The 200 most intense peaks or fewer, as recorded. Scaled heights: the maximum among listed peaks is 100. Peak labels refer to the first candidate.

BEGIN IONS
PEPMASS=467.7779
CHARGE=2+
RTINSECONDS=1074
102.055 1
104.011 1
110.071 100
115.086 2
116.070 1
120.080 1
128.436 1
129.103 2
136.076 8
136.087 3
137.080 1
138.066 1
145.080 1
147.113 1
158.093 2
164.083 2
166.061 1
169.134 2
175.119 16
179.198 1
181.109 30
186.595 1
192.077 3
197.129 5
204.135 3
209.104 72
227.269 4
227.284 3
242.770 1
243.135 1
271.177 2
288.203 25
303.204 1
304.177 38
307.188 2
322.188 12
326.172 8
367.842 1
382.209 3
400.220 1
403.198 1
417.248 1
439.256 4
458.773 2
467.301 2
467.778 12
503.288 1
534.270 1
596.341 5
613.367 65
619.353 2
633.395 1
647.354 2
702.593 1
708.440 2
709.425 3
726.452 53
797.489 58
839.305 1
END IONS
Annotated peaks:
y1 175.119
y2 288.203
y3 417.248
y5 613.367
y5++ 307.188
y6 726.452
y7 797.489
b2 209.104
b3 322.188
b6 647.354
y1-NH3 158.093
y2-NH3 271.177
y3-NH3 400.220
y5-NH3 596.341
y6-H2O 708.440
y6-NH3 709.425
b3-H2O 304.177
a2 181.109
a6 619.353
precursor-H2O++ 458.773
precursor++ 467.778
PV-CO internal 169.134
PV internal 197.129
EI internal 243.135
PVE internal 326.172
LPVE internal 439.256
imm E 102.055
imm H 110.071
Proposed peptide: HALPVEIR
Certainty: confident
Mods: none
Calculated mass: 933.5396 Da
Precursor mass error: +1.8 ppm
Share of listed intensity explained: 90%
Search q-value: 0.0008
Specificity: one end was not made by the enzyme
Residues whose order the peaks leave open: P4-V5

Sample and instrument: The proteins underwent trypsin digestion. Fragmentation technique: HCD.